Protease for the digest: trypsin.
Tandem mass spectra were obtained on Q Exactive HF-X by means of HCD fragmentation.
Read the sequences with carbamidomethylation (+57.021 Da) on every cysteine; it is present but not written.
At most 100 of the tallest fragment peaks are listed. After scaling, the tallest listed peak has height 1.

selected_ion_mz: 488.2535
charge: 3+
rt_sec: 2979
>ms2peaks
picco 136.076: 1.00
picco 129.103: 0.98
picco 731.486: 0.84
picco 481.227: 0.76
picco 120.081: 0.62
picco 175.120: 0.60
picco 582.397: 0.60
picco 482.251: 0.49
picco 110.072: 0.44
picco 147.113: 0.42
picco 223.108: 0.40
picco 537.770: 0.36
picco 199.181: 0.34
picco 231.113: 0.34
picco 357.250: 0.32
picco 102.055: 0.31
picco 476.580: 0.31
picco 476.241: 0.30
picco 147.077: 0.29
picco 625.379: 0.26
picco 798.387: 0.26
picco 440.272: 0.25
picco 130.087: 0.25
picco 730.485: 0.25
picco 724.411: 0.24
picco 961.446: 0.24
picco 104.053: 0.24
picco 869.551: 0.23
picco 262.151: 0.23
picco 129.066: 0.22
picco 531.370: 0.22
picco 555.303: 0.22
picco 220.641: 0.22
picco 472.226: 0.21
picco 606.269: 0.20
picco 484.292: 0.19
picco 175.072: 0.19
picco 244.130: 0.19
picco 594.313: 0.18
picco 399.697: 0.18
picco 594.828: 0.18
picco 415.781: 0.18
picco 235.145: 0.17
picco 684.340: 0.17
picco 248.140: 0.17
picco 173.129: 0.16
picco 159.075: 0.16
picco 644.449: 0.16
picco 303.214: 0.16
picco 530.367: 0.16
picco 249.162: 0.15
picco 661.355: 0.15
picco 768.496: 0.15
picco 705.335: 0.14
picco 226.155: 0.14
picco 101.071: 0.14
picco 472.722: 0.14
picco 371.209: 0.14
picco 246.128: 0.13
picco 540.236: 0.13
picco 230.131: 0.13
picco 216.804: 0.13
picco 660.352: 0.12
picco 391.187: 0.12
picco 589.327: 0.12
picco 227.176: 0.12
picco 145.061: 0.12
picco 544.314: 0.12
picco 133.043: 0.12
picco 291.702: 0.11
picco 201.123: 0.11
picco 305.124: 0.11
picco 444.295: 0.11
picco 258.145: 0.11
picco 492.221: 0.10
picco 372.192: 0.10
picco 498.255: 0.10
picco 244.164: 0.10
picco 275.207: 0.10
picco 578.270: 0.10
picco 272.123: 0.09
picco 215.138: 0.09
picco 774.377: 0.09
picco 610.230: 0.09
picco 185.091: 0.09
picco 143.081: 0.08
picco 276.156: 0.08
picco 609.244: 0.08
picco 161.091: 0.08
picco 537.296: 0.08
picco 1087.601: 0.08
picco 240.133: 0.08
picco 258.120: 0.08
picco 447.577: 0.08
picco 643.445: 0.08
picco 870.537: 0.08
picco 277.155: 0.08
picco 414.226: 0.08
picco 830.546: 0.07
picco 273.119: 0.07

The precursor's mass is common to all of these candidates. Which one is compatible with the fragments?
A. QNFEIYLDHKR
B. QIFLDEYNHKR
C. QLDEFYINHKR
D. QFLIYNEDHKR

The answer is D. In terms of matched b and y ions, the counts are 6 for A, 7 for B, 4 for C and 12 for D.

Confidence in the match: 99%
What each peak is:
175.120  y1
303.214  y2
440.272  y3
220.641  y3^2
555.303  y4
684.340  y5
798.387  y6
399.697  y6^2
961.446  y7
481.227  y7^2
537.770  y8^2
594.313  y9^2
537.296  y4-H2O
391.187  y6-NH3^2
472.226  y7-H2O^2
258.120  b2-H2O
371.209  b3-H2O
372.192  b3-NH3
484.292  b4-H2O
101.071  a1
248.140  a2
482.251  prec-H2O^3
102.055  imm E
110.072  imm H
120.081  imm F
136.076  imm Y
Likely co-fragmented peptide: SSTTSMTSVPKPLK, 3+, precursor 488.60. Ions: y1 147.113, b2 175.072, y3 357.250, y5 582.397, y7 768.496, y8 869.551